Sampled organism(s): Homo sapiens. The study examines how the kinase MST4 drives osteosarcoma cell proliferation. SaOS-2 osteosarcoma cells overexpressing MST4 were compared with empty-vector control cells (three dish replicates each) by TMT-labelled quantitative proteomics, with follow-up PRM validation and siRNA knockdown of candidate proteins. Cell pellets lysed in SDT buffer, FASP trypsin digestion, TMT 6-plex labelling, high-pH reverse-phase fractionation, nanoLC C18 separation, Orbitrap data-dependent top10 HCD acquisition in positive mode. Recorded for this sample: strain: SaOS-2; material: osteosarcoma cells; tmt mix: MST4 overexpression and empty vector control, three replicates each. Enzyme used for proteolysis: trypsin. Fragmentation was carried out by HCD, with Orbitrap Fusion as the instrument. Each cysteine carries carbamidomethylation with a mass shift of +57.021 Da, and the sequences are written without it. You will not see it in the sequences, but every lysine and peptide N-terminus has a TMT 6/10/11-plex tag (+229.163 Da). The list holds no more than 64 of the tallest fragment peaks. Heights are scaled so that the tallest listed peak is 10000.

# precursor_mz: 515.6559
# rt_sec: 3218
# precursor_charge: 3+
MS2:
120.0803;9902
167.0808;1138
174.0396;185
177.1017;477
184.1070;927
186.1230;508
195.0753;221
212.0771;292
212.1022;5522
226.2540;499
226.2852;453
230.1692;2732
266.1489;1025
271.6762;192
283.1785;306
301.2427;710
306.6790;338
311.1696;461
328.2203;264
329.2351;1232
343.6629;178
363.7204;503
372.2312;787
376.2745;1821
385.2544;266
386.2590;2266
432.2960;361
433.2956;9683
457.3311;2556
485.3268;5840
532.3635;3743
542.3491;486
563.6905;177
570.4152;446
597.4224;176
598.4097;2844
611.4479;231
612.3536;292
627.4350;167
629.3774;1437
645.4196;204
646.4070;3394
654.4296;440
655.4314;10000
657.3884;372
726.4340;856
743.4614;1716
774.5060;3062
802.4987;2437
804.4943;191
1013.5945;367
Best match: VGVIGFPNVGK, 0.99
Modifications: only the fixed ones | Elemental formula: C67[13C]8H123N15[15N]2O17 | Error: -2.1 ppm | Bonds covered: 10 of 10 | Precursor neutral mass: 1543.946 Da | Residues the ladder does not order: none
Fragment annotation:
655.4314: b5
120.0803: imm(F)
433.2956: y2
485.3268: b3
212.1022: internal PN
532.3635: y3
646.4070: y4
774.5060: a6
598.4097: b4
230.1692: cleaved tag
457.3311: a3
802.4987: b6
386.2590: b2
376.2745: y1
743.4614: y5
629.3774: y4-NH3
329.2351: b1
184.1070: internal PN-CO
726.4340: y5-NH3
372.2312: y5^2
301.2427: a1
363.7204: y5-NH3^2
311.1696: internal PNV
570.4152: a4
1013.5945: b8
627.4350: a5